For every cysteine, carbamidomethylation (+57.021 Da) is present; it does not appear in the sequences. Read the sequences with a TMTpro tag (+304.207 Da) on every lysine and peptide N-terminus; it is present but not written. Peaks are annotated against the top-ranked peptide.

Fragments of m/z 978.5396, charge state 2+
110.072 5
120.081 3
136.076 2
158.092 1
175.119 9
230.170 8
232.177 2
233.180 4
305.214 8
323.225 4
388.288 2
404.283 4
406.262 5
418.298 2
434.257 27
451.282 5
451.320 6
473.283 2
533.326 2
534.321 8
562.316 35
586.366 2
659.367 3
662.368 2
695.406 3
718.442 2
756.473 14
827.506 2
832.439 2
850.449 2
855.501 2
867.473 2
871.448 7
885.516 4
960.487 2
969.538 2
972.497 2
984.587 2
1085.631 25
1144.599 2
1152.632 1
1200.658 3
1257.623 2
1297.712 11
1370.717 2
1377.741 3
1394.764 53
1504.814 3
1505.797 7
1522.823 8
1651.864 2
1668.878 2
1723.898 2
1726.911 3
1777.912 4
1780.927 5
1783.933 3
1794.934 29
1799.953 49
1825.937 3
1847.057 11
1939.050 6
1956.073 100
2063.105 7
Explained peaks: 158.092: y1-NH3; 175.119: y1; 305.214: cleaved tag; 406.262: a1; 434.257: b1; 473.283: y4; 534.321: a2; 562.316: b2; 586.366: y5; 659.367: b3; 756.473: y7; 871.448: b5; 885.516: y8; 969.538: precursor-H2O^2; 972.497: b6; 984.587: y9; 1085.631: y10; 1200.658: y11; 1257.623: b9; 1297.712: y12; 1370.717: b10; 1377.741: y13-NH3; 1394.764: y13; 1504.814: y14-H2O; 1505.797: y14-NH3; 1522.823: y14; 1651.864: b13-NH3; 1668.878: b13; 1956.073: precursor
Ranking:
1. EQPPDTVEGLLNALR (0.99)
Mods: only the fixed ones
Formula: C79[13C]7H143N21[15N]2O28
Explained intensity: 64%
Protein: Protein FAM49A isoform X1 (LOC103067338, A0A9F2R6S3)
Residues: 290-304
Species: Python bivittatus
Neutral mass: 1955.065 Da
Order not fixed by the main ion series: N12-A13

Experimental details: The sample is from Python bivittatus. Sample conditions: material: heart ventricle tissue; mixed: pooled feeding timepoints (TMT multiplex). Cleaved with trypsin. Acquisition instrument: Q Exactive HF-X. Charge deconvolution was applied to those fragments whose charge was readable.